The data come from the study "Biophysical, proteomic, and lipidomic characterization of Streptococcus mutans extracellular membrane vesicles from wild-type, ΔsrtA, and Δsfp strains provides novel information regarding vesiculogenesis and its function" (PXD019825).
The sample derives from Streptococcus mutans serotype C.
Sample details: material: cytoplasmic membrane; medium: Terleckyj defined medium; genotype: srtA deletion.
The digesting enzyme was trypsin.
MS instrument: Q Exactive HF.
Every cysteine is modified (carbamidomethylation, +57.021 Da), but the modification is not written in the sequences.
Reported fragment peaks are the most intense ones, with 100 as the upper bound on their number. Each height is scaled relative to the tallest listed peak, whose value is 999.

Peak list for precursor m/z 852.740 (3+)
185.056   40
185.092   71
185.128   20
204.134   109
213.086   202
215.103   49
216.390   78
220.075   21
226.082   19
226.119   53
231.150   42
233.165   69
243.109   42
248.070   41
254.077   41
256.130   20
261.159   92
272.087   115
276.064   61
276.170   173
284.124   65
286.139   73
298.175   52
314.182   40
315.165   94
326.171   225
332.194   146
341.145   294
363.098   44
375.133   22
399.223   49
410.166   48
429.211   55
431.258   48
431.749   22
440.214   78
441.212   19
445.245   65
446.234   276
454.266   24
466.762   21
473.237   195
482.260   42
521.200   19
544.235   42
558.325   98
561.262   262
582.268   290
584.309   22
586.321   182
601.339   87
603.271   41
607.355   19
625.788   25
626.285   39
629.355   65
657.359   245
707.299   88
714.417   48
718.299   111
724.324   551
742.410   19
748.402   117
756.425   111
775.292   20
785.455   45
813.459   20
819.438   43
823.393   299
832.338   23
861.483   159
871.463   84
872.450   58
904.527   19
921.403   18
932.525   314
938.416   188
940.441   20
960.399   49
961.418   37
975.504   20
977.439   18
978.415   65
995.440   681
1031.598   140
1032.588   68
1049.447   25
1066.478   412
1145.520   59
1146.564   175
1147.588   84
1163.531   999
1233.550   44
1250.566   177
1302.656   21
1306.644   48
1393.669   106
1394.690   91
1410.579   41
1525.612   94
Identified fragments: y2 +GK (204.134); y3 +Q (332.194); y4 +N (446.234); y5 +D (561.262); y6 +Y (724.324); y7 +V (823.393); y8 +D (938.416); y9 +G (995.440); y10 +A (1066.478); y11 +P (1163.531); y11++ (582.268); y12 +S (1250.566); y12++ (625.788); y13 +C (1410.579); y14 +D (1525.612); b2 +FK (276.170); b5 +PDI (601.339); b6 +F (748.402); b7 +L (861.483); b8 +A (932.525); b8++ (466.762); b9 +V (1031.598); b11 +DC (1306.644); b12 +S (1393.669); y3-H2O (314.182); y3-NH3 (315.165); y4-NH3 (429.211); y5-NH3 (544.235); y6-NH3 (707.299); y8-NH3 (921.403); y9-H2O (977.439); y9-NH3 (978.415); y10-NH3 (1049.447); y11-H2O (1145.520); y12-NH3 (1233.550); b5-NH3 (584.309); a8 (904.527); int. SP (185.092); int. LA (185.128); int. PD (213.086); int. VD (215.103); int. CS-CO (220.075); int. PAG (226.119); int. IF-CO (233.165); int. NQ (243.109); int. CS (248.070); int. SPA (256.130); int. IF (261.159); int. DC (276.064); int. AVD (286.139); int. PDI (326.171); int. PAGD (341.145); int. DCS (363.098); int. VDC (375.133); int. LAVD (399.223); int. PAGDV (440.214); int. KPDI (454.266); int. PDIF (473.237); int. YDNQ (521.200); int. PDIFL (586.321); int. PDIFLA (657.359)
ID: FKPDIFLAVDCSPAGDVYDNQGK
Match probability: 99%
Next best: n/a
Formula: C114H170N28O37S; Bond coverage: 18 of 22; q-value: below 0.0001; Protein: Glutamyl aminopeptidase (pepA, A0AAX1K2Q9); Position in protein: 228-250; Taxon: Streptococcus mutans; Observed mass: 2555.198 Da; Residues whose order the peaks leave open: F1-K2, P3-I5, G22-K23